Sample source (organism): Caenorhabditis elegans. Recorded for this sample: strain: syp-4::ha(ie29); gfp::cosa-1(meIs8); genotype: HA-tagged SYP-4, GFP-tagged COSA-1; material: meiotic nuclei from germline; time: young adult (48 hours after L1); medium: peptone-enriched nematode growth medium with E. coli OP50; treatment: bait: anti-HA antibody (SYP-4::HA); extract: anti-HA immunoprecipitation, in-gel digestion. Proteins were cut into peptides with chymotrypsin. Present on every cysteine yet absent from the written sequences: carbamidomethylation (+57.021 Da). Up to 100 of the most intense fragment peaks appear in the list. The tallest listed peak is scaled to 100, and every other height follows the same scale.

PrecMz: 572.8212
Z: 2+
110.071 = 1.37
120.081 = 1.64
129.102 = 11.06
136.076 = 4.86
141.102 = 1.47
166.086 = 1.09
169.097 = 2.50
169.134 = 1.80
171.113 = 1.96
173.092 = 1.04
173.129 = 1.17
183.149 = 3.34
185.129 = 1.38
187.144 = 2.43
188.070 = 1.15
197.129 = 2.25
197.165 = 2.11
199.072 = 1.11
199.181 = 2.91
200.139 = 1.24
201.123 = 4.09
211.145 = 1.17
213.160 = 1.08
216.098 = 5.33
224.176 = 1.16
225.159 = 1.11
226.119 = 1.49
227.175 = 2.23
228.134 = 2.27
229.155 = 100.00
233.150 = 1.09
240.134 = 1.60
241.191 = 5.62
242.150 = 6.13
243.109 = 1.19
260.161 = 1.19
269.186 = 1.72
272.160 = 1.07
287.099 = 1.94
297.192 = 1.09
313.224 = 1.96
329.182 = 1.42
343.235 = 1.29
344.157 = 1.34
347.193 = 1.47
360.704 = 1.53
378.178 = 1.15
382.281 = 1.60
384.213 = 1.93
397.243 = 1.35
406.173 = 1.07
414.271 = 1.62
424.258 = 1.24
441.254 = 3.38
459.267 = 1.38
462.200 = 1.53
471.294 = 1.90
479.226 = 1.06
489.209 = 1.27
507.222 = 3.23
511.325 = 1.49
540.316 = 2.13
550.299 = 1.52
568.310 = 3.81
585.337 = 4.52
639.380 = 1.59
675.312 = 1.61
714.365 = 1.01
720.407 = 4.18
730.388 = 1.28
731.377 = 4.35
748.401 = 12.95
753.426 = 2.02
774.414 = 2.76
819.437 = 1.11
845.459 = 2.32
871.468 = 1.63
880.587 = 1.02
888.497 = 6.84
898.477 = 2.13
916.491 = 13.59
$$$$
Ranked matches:
* KLTAGNYPAPL (prob. 99%)
Modified residues: none | Molecular formula: C53H85N13O15 | Precursor mass error: -0.8 ppm | Bonds covered: 7 of 10 | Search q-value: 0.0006 | Protein's organism: Caenorhabditis elegans | Cleavage: one end was not made by the enzyme | Order taken from the database: K1-T3, P10-L11
Peaks accounted for: 136.076 [immonium Y], 141.102 [internal PA-CO], 169.097 [internal PA], 173.092 [internal TA], 211.145 [y2-H2O], 224.176 [b2-H2O], 225.159 [b2-NH3], 229.155 [y2], 243.109 [internal AGN], 343.235 [b3], 344.157 [internal TAGN], 397.243 [y4], 406.173 [internal AGNY], 414.271 [b4], 471.294 [b5], 568.310 [b6-NH3], 585.337 [b6], 720.407 [a7], 730.388 [b7-H2O], 731.377 [y7], 748.401 [b7], 845.459 [b8], 888.497 [a9], 898.477 [b9-H2O], 916.491 [b9]